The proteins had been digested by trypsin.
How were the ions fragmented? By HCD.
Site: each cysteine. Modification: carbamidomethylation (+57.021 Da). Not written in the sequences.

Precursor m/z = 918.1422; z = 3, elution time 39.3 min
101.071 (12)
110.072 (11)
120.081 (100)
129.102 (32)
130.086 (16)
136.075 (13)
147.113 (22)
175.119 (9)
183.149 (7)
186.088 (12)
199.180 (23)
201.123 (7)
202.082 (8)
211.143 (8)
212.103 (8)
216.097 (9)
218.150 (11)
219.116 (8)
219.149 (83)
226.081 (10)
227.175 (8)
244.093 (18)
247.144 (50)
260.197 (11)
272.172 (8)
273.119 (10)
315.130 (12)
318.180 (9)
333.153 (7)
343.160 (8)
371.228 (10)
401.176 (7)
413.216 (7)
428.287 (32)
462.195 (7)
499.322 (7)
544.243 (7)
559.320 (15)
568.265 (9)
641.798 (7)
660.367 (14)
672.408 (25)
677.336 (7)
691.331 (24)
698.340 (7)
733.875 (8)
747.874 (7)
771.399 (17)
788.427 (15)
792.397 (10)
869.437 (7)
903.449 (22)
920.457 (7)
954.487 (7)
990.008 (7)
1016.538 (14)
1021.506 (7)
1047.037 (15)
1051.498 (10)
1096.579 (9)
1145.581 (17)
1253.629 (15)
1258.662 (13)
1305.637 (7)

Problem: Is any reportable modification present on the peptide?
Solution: Modifications to report: none.

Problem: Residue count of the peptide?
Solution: 24 residues.

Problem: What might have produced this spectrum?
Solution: VFANEVNAHRDQIIELDQTGNQLK
Probability: 99%
Also possible: -

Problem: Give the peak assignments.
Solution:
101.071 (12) immonium Q
110.072 (11) immonium H
120.081 (100) immonium F
129.102 (32) y1-H2O
130.086 (16) y1-NH3
136.075 (13) ?
147.113 (22) y1
175.119 (9) ?
183.149 (7) ?
186.088 (12) internal AN
199.180 (23) internal II-CO
201.123 (7) ?
202.082 (8) ?
211.143 (8) ?
212.103 (8) ?
216.097 (9) internal NE-CO
218.150 (11) ?
219.116 (8) ?
219.149 (83) a2
226.081 (10) internal NE-H2O
227.175 (8) internal II
244.093 (18) internal NE
247.144 (50) b2
260.197 (11) y2
272.172 (8) ?
273.119 (10) internal TGN
315.130 (12) internal ANE
318.180 (9) b3
333.153 (7) internal FAN
343.160 (8) internal NEV
371.228 (10) y3-NH3
401.176 (7) internal QTGN
413.216 (7) internal GNQL
428.287 (32) ?
462.195 (7) internal FANE
499.322 (7) ?
544.243 (7) b5-NH3
559.320 (15) y5
568.265 (9) ?
641.798 (7) ?
660.367 (14) y6
672.408 (25) ?
677.336 (7) ?
691.331 (24) b12++
698.340 (7) ?
733.875 (8) ?
747.874 (7) b13++
771.399 (17) y7-NH3
788.427 (15) y7
792.397 (10) ?
869.437 (7) ?
903.449 (22) y8
920.457 (7) ?
954.487 (7) y16++
990.008 (7) y17++
1016.538 (14) y9
1021.506 (7) ?
1047.037 (15) b18++
1051.498 (10) ?
1096.579 (9) y19++
1145.581 (17) y10
1253.629 (15) y22++
1258.662 (13) y11
1305.637 (7) ?

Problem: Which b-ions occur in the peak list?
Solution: b2, b3, b12, b13 and b18.

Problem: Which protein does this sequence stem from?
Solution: Microtubule-actin cross-linking factor 1, isoforms 6/7 (MACF1, O94854), residues 2614 to 2637.

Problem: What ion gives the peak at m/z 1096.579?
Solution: The peak at m/z 1096.579 is y19++: the last 19 residues (VNAHRDQIIELDQTGNQLK), charge 2+.

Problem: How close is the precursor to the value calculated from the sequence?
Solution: A theoretical m/z of 918.1386 puts the error at +3.9 ppm.